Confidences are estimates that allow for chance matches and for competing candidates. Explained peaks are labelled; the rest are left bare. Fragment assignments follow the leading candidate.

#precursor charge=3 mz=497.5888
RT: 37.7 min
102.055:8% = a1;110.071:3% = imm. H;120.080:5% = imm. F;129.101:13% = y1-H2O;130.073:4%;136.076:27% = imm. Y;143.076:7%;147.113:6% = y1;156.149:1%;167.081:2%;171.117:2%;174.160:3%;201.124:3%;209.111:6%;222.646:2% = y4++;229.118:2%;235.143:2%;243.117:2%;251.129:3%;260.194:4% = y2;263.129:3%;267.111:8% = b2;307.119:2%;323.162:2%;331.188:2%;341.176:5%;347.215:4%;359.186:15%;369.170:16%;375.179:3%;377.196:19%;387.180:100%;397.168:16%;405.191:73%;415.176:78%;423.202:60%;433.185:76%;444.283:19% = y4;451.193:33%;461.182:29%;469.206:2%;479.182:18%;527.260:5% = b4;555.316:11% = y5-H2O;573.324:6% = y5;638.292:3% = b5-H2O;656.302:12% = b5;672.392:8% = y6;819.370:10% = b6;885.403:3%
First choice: EHFLEYVEPSLK
Estimated probability: 99%
Monoisotopic mass: 1489.7453 Da
Precursor error: -0.5 ppm
Bonds covered: 8 of 11
Precursor neutral mass: 1489.745 Da

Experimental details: The digest was prepared with trypsin.